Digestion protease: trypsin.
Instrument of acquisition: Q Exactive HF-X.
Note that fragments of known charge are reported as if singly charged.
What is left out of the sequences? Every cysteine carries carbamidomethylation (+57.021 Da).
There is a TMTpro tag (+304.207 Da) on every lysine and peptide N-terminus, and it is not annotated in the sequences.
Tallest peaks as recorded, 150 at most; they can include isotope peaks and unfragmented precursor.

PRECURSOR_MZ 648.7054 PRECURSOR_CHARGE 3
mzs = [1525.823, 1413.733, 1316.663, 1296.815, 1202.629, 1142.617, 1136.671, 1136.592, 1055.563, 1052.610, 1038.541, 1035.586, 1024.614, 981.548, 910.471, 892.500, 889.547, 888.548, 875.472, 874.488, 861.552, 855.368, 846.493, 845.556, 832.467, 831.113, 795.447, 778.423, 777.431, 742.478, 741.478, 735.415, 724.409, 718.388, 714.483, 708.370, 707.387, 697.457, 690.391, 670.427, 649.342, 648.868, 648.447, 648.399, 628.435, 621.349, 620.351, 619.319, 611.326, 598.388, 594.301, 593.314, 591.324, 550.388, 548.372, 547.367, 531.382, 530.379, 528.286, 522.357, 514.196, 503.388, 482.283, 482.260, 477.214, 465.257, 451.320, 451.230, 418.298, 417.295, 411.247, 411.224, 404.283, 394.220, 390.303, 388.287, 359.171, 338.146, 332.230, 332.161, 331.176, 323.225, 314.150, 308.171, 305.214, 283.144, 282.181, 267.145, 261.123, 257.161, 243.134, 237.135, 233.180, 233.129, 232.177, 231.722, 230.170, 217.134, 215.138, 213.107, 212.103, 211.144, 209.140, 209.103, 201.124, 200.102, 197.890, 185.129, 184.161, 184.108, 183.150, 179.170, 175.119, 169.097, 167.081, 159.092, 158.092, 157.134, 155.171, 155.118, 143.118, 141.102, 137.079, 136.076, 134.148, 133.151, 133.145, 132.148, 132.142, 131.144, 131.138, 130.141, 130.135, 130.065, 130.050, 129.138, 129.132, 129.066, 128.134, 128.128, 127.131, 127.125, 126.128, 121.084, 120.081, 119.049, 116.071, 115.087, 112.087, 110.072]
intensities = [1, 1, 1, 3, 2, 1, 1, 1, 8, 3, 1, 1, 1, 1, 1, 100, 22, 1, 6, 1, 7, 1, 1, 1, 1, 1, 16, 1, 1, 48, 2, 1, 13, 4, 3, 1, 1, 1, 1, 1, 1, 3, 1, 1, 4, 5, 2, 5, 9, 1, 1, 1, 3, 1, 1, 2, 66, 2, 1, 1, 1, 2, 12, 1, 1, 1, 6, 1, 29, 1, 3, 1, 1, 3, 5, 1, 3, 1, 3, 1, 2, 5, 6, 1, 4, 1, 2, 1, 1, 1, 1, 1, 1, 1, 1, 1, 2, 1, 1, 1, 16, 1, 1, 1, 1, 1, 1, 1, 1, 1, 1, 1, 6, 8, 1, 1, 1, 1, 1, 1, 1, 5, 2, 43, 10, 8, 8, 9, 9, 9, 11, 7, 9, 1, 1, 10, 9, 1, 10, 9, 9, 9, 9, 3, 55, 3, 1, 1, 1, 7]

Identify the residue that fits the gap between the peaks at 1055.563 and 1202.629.
The two peaks differ by 147.066; this matches phenylalanine (F), residue mass 147.068.

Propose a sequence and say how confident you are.
IIPNFYPALEAHVR (99%)

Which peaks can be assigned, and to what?
imm(H) (110.072) | imm(R-NH3) (112.087) | imm(F) (120.081) | imm(F) isotope (121.084) | tag reporter (126.128) | tag reporter (127.125) | tag reporter (127.131) | tag reporter (128.128) | tag reporter (128.134) | tag reporter (129.132) | tag reporter (129.138) | tag reporter (130.135) | tag reporter (130.141) | tag reporter (131.138) | tag reporter (131.144) | tag reporter (132.142) | tag reporter (132.148) | tag reporter (133.145) | tag reporter (133.151) | tag reporter (134.148) | imm(Y) (136.076) | imm(Y) isotope (137.079) | PA-CO internal (141.102) | AL-CO internal (157.134) | y1-NH3 (158.092) | PA internal (169.097) | y1 (175.119) | IP-CO internal (183.150) | PN-CO internal (184.108) | AL internal (185.129) | AH internal (209.103) | HV-CO internal (209.140) | IP internal (211.144) | PN internal (212.103) | PN internal isotope (213.107) | LE-CO internal (215.138) | YP-CO internal (233.129) | HV internal (237.135) | LE internal (243.134) | y2-NH3 (257.161) | YP internal (261.123) | PAL internal (282.181) | tag ion (305.214) | AHV internal (308.171) | YPA internal (332.161) | EAH internal (338.146) | PNF internal (359.171) | a1 (390.303) | y3-NH3 (394.220) | PALE internal (411.224) | y3 (411.247) | b1 (418.298) | LEAH internal (451.230) | y4-NH3 (465.257) | PALEA internal (482.260) | y4 (482.283) | a2 (503.388) | y9(2+) (528.286) | b2 (531.382) | y5-H2O (593.314) | y5-NH3 (594.301) | y5 (611.326) | PALEAH internal (619.319) | b3 (628.435) | y6-NH3 (707.387) | a4 (714.483) | y6 (724.409) | b4 (742.478) | y7-H2O (777.431) | y7-NH3 (778.423) | y7 (795.447) | a5 (861.552) | y8-H2O (874.488) | y8-NH3 (875.472) | b5 (889.547) | y8 (892.500) | a6 (1024.614) | b6-NH3 (1035.586) | y9-NH3 (1038.541) | b6 (1052.610) | y9 (1055.563) | y10 (1202.629) | y11 (1316.663) | y12 (1413.733)